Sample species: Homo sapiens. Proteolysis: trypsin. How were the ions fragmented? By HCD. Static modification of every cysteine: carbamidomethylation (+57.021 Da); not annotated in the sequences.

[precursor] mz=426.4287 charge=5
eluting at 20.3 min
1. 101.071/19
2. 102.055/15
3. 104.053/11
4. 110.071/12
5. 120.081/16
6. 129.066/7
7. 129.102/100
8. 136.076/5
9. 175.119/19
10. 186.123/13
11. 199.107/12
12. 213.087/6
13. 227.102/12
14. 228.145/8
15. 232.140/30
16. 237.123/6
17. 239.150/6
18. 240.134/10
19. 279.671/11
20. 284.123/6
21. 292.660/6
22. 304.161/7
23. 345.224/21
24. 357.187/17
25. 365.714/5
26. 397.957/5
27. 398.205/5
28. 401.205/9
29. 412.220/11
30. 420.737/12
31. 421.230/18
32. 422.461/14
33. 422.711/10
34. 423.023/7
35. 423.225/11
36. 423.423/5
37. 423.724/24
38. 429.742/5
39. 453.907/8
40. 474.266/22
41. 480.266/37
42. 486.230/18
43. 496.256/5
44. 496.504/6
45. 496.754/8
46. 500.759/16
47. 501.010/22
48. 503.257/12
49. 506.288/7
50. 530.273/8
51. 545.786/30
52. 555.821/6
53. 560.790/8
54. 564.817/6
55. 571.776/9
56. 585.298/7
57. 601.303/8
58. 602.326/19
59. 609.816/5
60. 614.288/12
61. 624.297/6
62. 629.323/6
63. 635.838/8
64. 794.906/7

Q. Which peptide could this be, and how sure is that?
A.
1. KPEGKPDQKFDQKQELGR 0.99

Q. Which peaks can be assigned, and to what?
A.
101.071,imm. Q
102.055,imm. E
120.081,imm. F
175.119,y1
232.140,y2
284.123,PEG internal
292.660,y5-18(2+)
345.224,y3
365.714,y6(2+)
398.205,GKPD internal
412.220,b4
420.737,y7-18(2+)
421.230,y7-17(2+)
423.023,precursor-17(5+)
423.225,precursor-17(5+) iso1
423.423,precursor-17(5+) iso2
429.742,y7(2+)
474.266,y4
530.273,y13(3+)
560.790,y9(2+)
585.298,y5-17
602.326,y5
624.297,PEGKPD internal
794.906,y13(2+)

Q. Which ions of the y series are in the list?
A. y1, y2, y3, y4, y5, y6, y7, y9 and y13.

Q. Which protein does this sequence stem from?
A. Matrin-3 (MATR3, P43243), residues 479 to 496.

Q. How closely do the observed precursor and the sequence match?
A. The m/z calculates to 426.4287, so the error is -0.1 ppm.

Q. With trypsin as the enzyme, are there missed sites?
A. 2 left uncut: after K9 and K13.